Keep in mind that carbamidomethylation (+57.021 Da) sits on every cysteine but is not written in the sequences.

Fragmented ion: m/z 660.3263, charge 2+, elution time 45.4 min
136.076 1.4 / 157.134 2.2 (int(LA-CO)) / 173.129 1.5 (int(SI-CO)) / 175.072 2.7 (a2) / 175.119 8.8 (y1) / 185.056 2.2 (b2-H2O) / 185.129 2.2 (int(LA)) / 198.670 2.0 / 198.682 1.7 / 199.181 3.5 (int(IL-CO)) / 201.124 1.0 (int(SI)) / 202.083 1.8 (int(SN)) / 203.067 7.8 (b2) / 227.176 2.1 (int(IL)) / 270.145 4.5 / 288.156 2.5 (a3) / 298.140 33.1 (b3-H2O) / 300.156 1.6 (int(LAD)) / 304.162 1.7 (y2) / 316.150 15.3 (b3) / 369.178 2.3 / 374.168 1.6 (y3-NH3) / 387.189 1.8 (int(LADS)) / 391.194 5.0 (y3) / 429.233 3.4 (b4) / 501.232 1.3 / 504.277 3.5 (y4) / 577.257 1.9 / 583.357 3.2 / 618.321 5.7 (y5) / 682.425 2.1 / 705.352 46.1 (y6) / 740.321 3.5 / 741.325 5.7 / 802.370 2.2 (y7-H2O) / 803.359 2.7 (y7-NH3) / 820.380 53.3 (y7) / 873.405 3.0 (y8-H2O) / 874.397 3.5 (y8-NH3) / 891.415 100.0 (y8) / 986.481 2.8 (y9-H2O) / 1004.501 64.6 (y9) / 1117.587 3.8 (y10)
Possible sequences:
* DSILADSNLSER, secure
PTMs: none
Calculated mass: 1318.6365 Da
Intensity explained: 93%
Backbone bonds with an ion: 10 of 11
Apparently also in the isolation window: IRELAVQAANGIYSAEDR, 3+, precursor 659.35. Ions: 577.26: y5, 583.36: b5, 682.43: b6, 740.32: y6

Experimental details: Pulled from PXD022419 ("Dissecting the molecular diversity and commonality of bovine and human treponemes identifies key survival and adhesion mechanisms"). The sample: organism: Treponema phagedenis; material: cell pellet. Peptides were generated by digestion with trypsin. Data were collected on Q Exactive.